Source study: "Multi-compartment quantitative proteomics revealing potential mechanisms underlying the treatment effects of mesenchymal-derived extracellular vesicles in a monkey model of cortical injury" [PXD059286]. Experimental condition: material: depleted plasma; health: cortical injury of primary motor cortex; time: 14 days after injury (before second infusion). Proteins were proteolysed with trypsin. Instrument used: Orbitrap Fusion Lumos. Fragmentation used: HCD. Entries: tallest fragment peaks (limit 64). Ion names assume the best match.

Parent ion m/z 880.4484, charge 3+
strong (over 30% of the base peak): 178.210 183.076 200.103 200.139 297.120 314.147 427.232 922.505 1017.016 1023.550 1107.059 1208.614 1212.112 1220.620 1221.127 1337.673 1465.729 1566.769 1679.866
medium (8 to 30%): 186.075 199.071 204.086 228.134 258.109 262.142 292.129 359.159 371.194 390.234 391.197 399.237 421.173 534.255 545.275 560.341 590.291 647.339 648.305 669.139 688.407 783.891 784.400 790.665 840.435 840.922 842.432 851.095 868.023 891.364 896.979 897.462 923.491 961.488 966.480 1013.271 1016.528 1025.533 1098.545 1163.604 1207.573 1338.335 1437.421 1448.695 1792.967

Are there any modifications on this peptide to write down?
None.

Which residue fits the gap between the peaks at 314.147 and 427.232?
That is a gap of 113.085, so it matches leucine or isoleucine (L/I) (residue mass 113.084).

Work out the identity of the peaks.
b2-NH3 183.08, b2 200.10, internal-NL-CO 200.14, internal-NL 228.13, internal-QE 258.11, y2 262.14, internal-YQ 292.13, b3-NH3 297.12, b3 314.15, internal-TQE 359.16, internal-QEL 371.19, y3 390.23, internal-NLY 391.20, a4 399.24, internal-YQE 421.17, b4 427.23, internal-LYQE 534.26, y5 560.34, b5 590.29, y6 688.41, y14++ 783.89, y14++ 13C 784.40, y15++ 840.44, y16++ 896.98, y8 922.51, y17++ 961.49, y18-H2O++ 1016.53, y18-NH3++ 1017.02, y9 1023.55, y18++ 1025.53, y19-NH3++ 1098.55, y19++ 1107.06, y20++ 1163.60, y11 1208.61, y21-NH3++ 1212.11, y21++ 1220.62, y21++ 13C 1221.13, y12 1337.67, y13-NH3 1448.70, y13 1465.73, y14 1566.77, y15 1679.87, y16 1792.97

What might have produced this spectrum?
AQNLYQELLTQEGQTSFQGLKDK, 0.99

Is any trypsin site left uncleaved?
Count: 1. Location: after K21.